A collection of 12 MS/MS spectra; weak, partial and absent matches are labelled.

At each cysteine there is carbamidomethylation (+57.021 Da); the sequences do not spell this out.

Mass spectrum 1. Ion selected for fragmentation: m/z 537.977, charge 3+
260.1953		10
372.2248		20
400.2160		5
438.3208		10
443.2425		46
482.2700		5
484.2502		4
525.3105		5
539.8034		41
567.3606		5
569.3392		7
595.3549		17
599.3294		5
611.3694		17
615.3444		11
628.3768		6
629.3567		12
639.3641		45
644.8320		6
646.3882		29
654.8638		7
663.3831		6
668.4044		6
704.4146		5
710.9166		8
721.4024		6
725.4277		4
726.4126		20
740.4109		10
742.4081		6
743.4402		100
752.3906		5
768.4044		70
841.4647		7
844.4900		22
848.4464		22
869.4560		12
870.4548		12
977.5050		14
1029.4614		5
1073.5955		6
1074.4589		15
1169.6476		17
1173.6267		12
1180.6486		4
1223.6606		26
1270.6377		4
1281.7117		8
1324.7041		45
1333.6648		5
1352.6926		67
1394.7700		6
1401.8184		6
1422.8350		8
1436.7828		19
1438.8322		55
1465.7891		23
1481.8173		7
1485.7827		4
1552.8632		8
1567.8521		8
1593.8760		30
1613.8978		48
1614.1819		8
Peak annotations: y2 260.20 | y6 646.39 | y7 743.44 | y7++ 372.22 | b8 869.46 | b13 1352.69 | b14 1465.79 | y6-H2O 628.38 | y6-NH3 629.36 | y7-H2O 725.43 | y7-NH3 726.41 | b6-NH3 595.35 | a13 1324.70 | b8 isotope 870.45
Suggested sequence: LAIEKGEQPISADLK
Confidence in the match: favoured, 65%

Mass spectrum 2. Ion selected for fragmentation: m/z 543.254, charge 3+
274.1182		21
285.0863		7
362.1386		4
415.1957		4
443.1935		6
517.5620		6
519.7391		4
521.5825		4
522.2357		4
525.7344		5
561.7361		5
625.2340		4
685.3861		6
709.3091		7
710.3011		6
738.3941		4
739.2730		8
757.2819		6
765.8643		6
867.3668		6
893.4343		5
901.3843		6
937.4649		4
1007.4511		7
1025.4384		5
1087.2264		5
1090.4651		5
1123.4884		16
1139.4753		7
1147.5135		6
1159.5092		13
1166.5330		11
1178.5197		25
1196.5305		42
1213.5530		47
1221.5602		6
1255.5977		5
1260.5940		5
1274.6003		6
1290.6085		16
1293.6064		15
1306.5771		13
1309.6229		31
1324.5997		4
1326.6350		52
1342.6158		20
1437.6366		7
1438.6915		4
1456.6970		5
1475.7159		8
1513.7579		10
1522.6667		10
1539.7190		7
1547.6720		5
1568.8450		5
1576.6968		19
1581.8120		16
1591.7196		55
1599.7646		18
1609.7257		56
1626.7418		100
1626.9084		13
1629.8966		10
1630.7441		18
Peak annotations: y9 1213.55 | y10 1342.62 | b3 415.20 | b9 1196.53 | b10 1324.60 | b8-NH3++ 525.73 | b9-H2O 1178.52 | b10-H2O 1306.58
Suggested sequence: REEETERHEQER
Confidence in the match: probable, 90%
PTMs: none
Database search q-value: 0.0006
Protein match: Trichohyalin (TCHH, Q07283)

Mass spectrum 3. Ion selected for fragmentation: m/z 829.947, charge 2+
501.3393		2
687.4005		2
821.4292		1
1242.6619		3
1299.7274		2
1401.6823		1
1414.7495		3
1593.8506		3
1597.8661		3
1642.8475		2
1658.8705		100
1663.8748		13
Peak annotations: y4 501.34 | y6 687.40 | y11 1299.73 | y12 1414.75 | p-NH3++ 821.43 | p 1658.87
Suggested sequence: LMDKEQQVADLQLK
Confidence in the match: probable, 90%
PTMs: none
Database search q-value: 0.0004
Protein match: Early endosome antigen 1 (EEA1, Q15075)

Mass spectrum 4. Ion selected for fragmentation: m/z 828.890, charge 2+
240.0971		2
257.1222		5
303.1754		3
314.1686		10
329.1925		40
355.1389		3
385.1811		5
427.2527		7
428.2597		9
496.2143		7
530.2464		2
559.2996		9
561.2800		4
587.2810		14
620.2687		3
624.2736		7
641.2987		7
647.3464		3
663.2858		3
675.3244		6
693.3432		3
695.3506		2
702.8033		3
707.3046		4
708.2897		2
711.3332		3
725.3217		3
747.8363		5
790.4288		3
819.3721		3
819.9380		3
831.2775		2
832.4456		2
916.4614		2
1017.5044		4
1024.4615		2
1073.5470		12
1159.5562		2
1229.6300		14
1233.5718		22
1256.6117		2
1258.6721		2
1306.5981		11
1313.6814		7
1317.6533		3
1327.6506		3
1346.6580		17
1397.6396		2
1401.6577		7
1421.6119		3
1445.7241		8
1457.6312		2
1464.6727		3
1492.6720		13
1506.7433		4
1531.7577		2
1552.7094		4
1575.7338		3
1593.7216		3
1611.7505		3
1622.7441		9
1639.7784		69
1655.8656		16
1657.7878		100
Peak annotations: y3 329.19 | y4 428.26 | b2 240.10 | b4 496.21 | b5 624.27 | b6 725.32 | b6-H2O 707.30 | b6-NH3 708.29
Suggested sequence: (pyro)-QQQQQTELDM(ox)VPGR
Confidence in the match: probable, 90%
PTMs: cyclisation to pyroglutamate on the N-terminus and oxidation on M10
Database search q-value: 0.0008
Protein match: Aryl hydrocarbon receptor nuclear translocator (ARNT, P27540)

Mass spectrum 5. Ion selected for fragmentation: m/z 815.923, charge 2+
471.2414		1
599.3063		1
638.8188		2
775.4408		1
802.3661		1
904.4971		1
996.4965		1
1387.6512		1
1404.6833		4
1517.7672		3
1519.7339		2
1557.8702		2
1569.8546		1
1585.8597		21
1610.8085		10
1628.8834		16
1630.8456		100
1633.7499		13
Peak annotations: y6 775.44 | y7 904.50 | y11 1404.68 | y12 1517.77 | b4 471.24 | b5 599.31 | y11-NH3 1387.65 | p 1630.85
Suggested sequence: IIEDQQESLNKWK
Confidence in the match: probable, 90%
PTMs: none
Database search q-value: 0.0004
Protein match: Lupus La protein (SSB, P05455)

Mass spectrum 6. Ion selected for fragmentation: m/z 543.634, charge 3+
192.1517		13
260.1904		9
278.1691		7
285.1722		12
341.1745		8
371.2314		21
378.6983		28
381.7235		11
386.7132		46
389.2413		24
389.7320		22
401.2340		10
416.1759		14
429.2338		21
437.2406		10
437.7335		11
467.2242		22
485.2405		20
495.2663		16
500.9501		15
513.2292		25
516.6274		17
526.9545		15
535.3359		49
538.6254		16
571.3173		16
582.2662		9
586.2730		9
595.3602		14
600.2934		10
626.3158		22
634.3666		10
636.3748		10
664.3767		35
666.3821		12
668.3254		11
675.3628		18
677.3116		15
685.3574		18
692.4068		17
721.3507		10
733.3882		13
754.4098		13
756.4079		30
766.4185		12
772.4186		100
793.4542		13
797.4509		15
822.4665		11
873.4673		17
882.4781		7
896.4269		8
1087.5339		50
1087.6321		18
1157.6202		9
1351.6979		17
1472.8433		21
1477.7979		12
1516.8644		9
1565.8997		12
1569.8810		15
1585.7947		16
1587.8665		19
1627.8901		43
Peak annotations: y6 756.41 | y7++ 429.23 | b7 772.42 | b7++ 386.71 | b8 873.47 | b8++ 437.24 | b12++ 685.36 | b7-H2O 754.41 | b12-H2O 1351.70 | b13-NH3++ 733.39 | KLE internal 371.23
Suggested sequence: NLKLESSTHACKIK
Confidence in the match: uncertain, 60%

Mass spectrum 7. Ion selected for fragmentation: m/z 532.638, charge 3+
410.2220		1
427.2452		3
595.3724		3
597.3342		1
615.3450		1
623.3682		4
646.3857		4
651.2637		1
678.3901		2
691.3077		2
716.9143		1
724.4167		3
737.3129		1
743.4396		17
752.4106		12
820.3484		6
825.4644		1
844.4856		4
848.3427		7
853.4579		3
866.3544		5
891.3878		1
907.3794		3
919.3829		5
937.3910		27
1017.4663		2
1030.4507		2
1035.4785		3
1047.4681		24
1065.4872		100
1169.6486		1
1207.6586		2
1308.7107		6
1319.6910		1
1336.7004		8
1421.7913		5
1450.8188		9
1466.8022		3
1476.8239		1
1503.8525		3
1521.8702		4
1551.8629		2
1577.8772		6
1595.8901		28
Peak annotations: y6 646.39 | y7 743.44 | b7 853.46 | b12 1308.71 | b13 1421.79 | a7 825.46 | p 1595.89
Suggested sequence: FNLDHILPTIGSLR
Confidence in the match: probable, 90%
PTMs: none
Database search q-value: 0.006
Protein match: Kinocilin (KNCN, A6PVL3)

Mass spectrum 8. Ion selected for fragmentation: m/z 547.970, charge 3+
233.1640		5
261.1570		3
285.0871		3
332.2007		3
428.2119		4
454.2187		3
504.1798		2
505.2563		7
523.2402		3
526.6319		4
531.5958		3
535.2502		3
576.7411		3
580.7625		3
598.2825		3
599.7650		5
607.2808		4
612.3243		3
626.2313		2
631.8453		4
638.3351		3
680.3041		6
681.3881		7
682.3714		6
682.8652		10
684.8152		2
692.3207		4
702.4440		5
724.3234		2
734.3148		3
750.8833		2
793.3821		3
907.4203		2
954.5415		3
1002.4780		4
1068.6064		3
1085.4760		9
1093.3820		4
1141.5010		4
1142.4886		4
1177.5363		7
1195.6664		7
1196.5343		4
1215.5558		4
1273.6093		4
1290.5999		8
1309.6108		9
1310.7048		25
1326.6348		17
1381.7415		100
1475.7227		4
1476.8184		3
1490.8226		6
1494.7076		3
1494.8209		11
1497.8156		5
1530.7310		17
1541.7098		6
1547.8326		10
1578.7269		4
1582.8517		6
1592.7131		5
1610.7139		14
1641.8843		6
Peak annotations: y6 702.44 | y8 954.54 | y10 1195.67 | y11 1310.70 | y12 1381.74 | y13 1494.82 | b2 261.16 | b3 332.20 | y12-H2O++ 682.37 | y12-NH3++ 682.87 | y13-H2O 1476.82 | a2 233.16 | p 1641.88 | IADQ internal 428.21
Suggested sequence: FIADQLDHLNVTKK
Confidence in the match: probable, 90%
PTMs: none
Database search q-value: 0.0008
Protein match: Large ribosomal subunit protein mL63 (MRPL57, Q9BQC6)

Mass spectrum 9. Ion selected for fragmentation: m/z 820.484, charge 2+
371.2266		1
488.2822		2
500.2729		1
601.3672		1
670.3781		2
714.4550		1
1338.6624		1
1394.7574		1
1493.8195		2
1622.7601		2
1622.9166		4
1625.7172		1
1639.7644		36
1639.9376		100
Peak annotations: y4 488.28 | y5 601.37 | y6 714.46 | b3 371.23 | b4 500.27 | b6 670.38 | b12 1394.76 | b13 1493.82 | p 1639.94
Suggested sequence: KELEGLQQLLQNVK
Confidence in the match: probable, 90%
PTMs: none
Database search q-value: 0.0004
Protein match: Golgin subfamily A member 3 (GOLGA3, Q08378)

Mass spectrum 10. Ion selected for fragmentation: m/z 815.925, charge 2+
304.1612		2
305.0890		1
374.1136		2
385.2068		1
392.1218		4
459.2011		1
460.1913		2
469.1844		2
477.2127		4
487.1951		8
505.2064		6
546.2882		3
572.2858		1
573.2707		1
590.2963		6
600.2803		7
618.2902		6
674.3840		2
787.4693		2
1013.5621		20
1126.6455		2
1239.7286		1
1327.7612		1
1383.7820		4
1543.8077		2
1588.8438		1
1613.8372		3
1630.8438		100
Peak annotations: y2 304.16 | y4 546.29 | y5 674.38 | y6 787.47 | y8 1013.56 | y9 1126.65 | y10 1239.73 | y12 1383.78 | y13 1543.81 | b3 305.09 | b4 392.12 | b5 505.21 | b6 618.29 | b4-H2O 374.11 | b5-H2O 487.20 | b6-H2O 600.28 | a5 477.21 | a6 590.30 | p 1630.84
Suggested sequence: SCGSLLPELKLEER
Confidence in the match: secure, 99%
PTMs: only the fixed ones
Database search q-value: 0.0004
Protein match: Leucine-rich PPR motif-containing protein, mitochondrial (LRPPRC, P42704)

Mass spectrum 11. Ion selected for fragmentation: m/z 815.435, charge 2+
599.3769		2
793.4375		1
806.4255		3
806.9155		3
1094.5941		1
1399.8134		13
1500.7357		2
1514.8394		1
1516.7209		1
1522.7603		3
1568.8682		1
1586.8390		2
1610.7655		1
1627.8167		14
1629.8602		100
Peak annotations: y13 1399.81 | y14 1514.84 | p-H2O++ 806.43 | p-NH3++ 806.92 | p 1629.86
Suggested sequence: DDPSVSKEILAEAKK
Confidence in the match: uncertain, 60%

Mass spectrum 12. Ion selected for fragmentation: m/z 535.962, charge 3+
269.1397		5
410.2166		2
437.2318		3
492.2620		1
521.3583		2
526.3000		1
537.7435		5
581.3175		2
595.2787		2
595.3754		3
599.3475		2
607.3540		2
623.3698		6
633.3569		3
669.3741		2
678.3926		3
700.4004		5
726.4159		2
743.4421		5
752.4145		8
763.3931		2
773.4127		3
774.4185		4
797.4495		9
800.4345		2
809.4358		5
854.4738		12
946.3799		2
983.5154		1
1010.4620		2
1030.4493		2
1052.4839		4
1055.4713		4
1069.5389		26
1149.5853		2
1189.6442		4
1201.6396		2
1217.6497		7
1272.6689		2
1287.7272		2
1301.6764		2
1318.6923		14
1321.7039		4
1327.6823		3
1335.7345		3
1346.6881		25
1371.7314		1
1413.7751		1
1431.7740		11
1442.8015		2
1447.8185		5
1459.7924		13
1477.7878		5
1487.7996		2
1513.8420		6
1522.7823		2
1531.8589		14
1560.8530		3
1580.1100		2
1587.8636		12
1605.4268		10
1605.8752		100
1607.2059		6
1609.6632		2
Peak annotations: none
Suggested sequence: unassigned

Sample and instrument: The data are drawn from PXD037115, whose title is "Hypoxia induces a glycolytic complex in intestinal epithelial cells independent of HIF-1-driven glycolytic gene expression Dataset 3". Species: Homo sapiens. The study asks how hypoxia promotes glycolysis beyond HIF-1-driven transcription of glycolytic enzymes. Rate-limiting glycolytic enzymes were immunoprecipitated from Caco-2 intestinal epithelial cells kept in normoxia or hypoxia (1% O2), and their interactomes were analysed by mass spectrometry. The peptides come from proteins digested with trypsin. These spectra were measured on Q Exactive. Peaks come from MaxQuant's processed lists, in which most multiply charged fragments are given as 1+.